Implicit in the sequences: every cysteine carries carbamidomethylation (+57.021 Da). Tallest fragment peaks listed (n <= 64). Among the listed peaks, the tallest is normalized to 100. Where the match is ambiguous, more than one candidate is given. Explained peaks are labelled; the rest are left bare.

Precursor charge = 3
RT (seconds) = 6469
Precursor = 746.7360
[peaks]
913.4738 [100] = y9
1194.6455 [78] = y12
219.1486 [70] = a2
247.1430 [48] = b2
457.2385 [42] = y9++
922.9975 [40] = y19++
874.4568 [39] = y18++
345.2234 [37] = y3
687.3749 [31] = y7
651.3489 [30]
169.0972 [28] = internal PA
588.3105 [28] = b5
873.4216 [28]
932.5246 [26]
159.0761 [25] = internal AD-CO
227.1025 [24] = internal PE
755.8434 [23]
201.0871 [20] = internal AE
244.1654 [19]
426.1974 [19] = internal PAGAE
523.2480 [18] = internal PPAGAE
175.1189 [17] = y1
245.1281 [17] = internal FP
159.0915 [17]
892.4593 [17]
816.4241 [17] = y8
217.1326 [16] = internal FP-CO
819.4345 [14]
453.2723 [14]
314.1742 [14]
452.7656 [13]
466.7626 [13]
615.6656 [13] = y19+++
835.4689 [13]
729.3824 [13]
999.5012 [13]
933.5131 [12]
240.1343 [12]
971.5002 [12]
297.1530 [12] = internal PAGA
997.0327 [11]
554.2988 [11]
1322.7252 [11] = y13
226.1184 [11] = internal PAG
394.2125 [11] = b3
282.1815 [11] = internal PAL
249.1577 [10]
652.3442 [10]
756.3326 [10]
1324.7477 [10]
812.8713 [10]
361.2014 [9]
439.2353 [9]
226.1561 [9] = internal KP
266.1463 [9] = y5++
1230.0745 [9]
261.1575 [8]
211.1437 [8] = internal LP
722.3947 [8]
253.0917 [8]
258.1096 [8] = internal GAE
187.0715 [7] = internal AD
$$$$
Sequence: VFFPPAGAEKPALPEVGADGIR
Match probability: 99%
Modifications: none
Chemical formula: C104H160N26O29
Explained intensity: 66%
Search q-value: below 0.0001
Protein's organism: Cupriavidus metallidurans

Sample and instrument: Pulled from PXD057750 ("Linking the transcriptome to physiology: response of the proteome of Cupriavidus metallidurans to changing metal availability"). Organism(s): Cupriavidus metallidurans CH34. Protein cleavage by trypsin. MS instrument: Orbitrap Exploris 480 | fragmentation: HCD.